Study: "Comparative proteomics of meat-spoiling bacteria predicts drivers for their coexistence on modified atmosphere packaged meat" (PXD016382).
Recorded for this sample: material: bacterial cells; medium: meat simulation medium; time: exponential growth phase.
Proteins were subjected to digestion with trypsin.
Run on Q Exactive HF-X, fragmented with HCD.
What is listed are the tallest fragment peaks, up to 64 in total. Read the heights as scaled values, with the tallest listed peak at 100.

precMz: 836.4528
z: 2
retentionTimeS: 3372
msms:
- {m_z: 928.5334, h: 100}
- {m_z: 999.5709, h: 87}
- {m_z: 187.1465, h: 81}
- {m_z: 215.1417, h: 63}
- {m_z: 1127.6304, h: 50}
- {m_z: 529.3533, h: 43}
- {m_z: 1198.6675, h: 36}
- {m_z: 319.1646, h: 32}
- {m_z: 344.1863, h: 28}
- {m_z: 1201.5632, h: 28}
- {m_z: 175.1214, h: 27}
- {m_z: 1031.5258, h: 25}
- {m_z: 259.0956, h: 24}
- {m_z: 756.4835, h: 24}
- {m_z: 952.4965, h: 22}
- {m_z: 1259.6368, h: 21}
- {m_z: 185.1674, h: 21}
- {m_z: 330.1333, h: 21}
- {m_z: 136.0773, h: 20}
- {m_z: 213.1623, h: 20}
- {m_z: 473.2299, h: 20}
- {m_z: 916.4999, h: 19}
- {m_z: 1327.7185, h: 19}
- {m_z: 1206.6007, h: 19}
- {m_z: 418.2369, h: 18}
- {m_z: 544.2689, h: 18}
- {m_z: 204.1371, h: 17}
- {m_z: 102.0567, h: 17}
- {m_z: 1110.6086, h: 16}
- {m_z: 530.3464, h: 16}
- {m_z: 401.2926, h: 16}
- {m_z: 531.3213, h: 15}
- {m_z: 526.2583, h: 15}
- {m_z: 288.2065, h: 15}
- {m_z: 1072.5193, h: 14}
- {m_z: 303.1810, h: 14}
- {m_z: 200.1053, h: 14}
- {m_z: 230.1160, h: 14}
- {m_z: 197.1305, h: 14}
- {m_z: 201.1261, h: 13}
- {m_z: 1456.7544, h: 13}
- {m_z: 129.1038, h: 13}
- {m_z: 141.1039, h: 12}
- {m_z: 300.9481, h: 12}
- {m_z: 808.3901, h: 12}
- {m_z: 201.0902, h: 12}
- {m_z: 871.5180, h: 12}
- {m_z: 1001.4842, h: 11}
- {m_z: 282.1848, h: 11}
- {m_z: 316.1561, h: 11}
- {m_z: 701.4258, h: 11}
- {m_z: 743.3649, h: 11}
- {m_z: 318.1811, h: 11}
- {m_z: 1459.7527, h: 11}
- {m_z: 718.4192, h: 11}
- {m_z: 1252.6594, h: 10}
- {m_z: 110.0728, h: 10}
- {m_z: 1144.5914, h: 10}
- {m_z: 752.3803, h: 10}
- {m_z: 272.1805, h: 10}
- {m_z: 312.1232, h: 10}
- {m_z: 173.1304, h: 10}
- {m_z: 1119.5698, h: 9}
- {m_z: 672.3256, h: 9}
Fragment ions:
| m/z | ion |
|---|---|
| 102.0567 | imm E |
| 175.1214 | y(1) |
| 187.1465 | a(2) |
| 197.1305 | b(2)-H2O |
| 200.1053 | int. AQ |
| 201.0902 | int. EA |
| 215.1417 | b(2) |
| 259.0956 | int. EE |
| 288.2065 | y(2) |
| 312.1232 | int. EEA-H2O |
| 330.1333 | int. EEA |
| 344.1863 | b(3) |
| 401.2926 | y(3) |
| 473.2299 | b(4) |
| 526.2583 | b(5)-H2O |
| 529.3533 | y(5) |
| 544.2689 | b(5) |
| 672.3256 | b(6) |
| 743.3649 | b(7) |
| 756.4835 | y(7) |
| 871.5180 | y(8) |
| 928.5334 | y(9) |
| 999.5709 | y(10) |
| 1110.6086 | y(11)-NH3 |
| 1127.6304 | y(11) |
| 1198.6675 | y(12) |
| 1327.7185 | y(13) |
| 1456.7544 | y(14) |
Best hit: TLEEAQAGDNIGALLR with an M+1 precursor
Confidence in the match: 90%
Modifications: none; Monoisotopic mass: 1669.8635 Da; Explained intensity: 60%; Bonds covered: 12 of 15; Observed mass: 1670.891 Da (M+1 peak); Order taken from the database: T1-L2, N10-I11, G12-A13